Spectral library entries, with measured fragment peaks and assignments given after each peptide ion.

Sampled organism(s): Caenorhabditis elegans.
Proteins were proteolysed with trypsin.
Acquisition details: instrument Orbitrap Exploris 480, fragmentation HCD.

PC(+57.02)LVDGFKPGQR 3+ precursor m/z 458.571
120.0802,20 <Imm-F>;
129.1015,100;
131.2209,2;
133.0422,4 <Imm-C(cam)>;
147.1119,3;
165.9776,2;
167.0807,3;
170.7173,2;
173.1271,11;
175.1186,11 <y1>;
185.1645,5 <LV-CO internal>;
213.1591,3 <LV internal>;
229.1283,15 <y4²⁺>;
230.0945,11 <a2>;
246.1256,14 <C(+57.02)L-CO internal>;
258.0891,19 <b2>;
274.1209,12 <C(+57.02)L internal>;
280.1660,3;
293.1756,4 <y5²⁺>;
301.1872,3;
343.1712,3 <y3-NH3>;
360.1965,9 <y3>;
371.1724,13 <b3>;
373.1906,2 <C(+57.02)LV internal>;
391.1969,2;
395.2199,9 <y7²⁺>;
397.2164,3;
419.1893,2 <VDGF internal>;
440.2260,5 <y4-NH3>;
452.7332,9 <y8²⁺>;
470.2394,6 <b4>;
488.2156,3 <C(+57.02)LVD internal>;
502.2689,8 <y9²⁺>;
543.2212,3;
558.8107,13 <y10²⁺>;
585.2457,3;
585.3544,9;
630.3135,3 <y11-NH3²⁺>;
638.8239,15 <y11²⁺>;
642.2863,3 <b6>;
690.4020,3;
732.4052,7 <y6>;
761.3590,5;
789.4322,9 <y7>;
803.4454,4;
871.5012,4;
904.4620,18 <y8>;
1003.5314,7 <y9>;
1004.5190,3
Reliability: 99%

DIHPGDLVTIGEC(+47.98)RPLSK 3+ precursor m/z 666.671
129.1014,22 <y1-H2O>;
130.0852,13 <y1-NH3>;
147.1120,29 <y1>;
157.1327,50;
175.1181,13;
185.1272,44;
187.1433,16;
203.1018,15;
231.0951,26;
234.1434,44 <y2>;
242.1492,16;
243.1071,9;
286.1743,11;
300.6929,17 <y5²⁺>;
343.1594,10;
348.1660,10 <b3-H2O>;
366.1755,50 <b3>;
376.1912,10 <y6²⁺>;
397.2045,13;
444.2793,100 <y4>;
469.2179,15 <y8²⁺>;
485.2353,13;
494.1627,34 <GEC(+47.98)R internal>;
503.2578,17;
525.7638,22 <y9²⁺>;
565.2944,11;
599.6202,10;
600.3792,11 <y5>;
607.2499,11;
621.7938,20;
623.3044,11;
635.2717,20 <b6>;
640.3102,29;
661.3290,12;
672.3192,48;
715.4334,10;
727.3425,18;
727.8380,46;
736.3475,35;
748.3586,56 <b7>;
751.3722,22 <y6>;
753.3980,18;
763.4114,23;
792.8897,36;
833.4489,26;
847.4280,49 <b8>;
857.4096,14;
882.4361,13;
907.9335,24;
919.4853,20;
930.4630,46 <b9-H2O>;
937.4361,76 <y8>;
943.4570,16;
948.4677,29 <b9>;
969.4659,40;
978.5210,12;
1020.5498,10;
1043.5520,10 <b10-H2O>;
1050.5181,19 <y9>;
1061.5614,11 <b10>;
1082.5547,18;
1151.5748,16 <y10>;
1242.5819,17;
1343.6322,24
Reliability: 90%